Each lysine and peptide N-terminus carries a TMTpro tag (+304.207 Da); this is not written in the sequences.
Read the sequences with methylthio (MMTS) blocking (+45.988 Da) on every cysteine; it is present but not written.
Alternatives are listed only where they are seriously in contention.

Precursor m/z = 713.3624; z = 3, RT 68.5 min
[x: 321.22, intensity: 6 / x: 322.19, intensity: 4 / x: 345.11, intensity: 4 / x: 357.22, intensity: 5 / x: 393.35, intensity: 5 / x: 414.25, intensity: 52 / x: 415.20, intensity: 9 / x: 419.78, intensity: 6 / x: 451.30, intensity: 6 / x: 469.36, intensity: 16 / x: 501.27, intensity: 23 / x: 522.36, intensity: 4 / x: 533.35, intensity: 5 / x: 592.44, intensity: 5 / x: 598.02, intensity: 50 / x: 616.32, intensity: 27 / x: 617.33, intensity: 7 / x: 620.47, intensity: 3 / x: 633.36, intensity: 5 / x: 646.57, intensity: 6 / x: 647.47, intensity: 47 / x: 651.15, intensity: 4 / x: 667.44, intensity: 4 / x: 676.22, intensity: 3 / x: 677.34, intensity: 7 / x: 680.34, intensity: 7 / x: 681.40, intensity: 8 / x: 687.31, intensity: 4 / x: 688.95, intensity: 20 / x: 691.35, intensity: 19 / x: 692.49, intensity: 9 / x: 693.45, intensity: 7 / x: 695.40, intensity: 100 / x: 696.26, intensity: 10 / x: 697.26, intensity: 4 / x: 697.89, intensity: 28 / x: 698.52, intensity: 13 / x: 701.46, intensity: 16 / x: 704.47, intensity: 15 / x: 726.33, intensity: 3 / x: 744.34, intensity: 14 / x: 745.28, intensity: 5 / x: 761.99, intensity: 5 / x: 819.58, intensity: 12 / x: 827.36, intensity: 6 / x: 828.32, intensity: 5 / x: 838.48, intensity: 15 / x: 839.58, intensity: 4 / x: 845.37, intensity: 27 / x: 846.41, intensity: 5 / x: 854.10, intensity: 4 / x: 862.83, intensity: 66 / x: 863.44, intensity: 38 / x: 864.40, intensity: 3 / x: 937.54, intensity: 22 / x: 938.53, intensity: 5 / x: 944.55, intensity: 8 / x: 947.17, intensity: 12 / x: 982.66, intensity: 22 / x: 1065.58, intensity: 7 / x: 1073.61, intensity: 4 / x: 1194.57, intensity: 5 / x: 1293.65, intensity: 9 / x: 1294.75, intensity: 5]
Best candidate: DDGVFVQEVTQN[+0.9840]SPAAR
P(correct): 98%
PTMs: deamidation on N12 | Formula: C85[13C]7H145N23[15N]2O33 | Calculated mass: 2137.0612 Da | Share of listed intensity explained: 64% | Backbone bonds with an ion: 12 of 16 | Measured neutral mass: 2137.065 Da | Residues the ladder does not order: D1-V4, P14-A15
Labelled peaks:
862.83 → b_13++
414.25 → y_4
598.02 → b_8++
647.47 → b_9++
697.89 → b_10++
616.32 → y_6
845.37 → y_8
501.27 → y_5
982.66 → b_16++
937.54 → b_6
688.95 → b_10-H2O++
691.35 → b_4
469.36 → b_6++
838.48 → b_5
744.34 → y_7
947.17 → b_15++
819.58 → b_12++
692.49 → b_4 isotope
1293.65 → b_9
415.20 → y_4 isotope
944.55 → y_9
1065.58 → b_7
617.33 → y_6 isotope
827.36 → y_8-H2O
761.99 → b_11++
1294.75 → b_9 isotope
938.53 → b_6 isotope
1194.57 → b_8
846.41 → y_8 isotope
745.28 → y_7 isotope
1073.61 → y_10
839.58 → b_5 isotope
726.33 → y_7-H2O

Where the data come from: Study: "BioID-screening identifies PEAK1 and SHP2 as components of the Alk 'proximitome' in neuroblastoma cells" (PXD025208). The sample originates from Homo sapiens. Sample conditions: strain: neuroblastoma cell line expressing inducible ALK-BirA*; material: cells; extract: streptavidin pull-down of biotinylated proteins. Protease: trypsin. Tandem mass spectra were obtained on Orbitrap Fusion Lumos by means of CID fragmentation. MS2 resolution: low (0.5 m/z tolerance).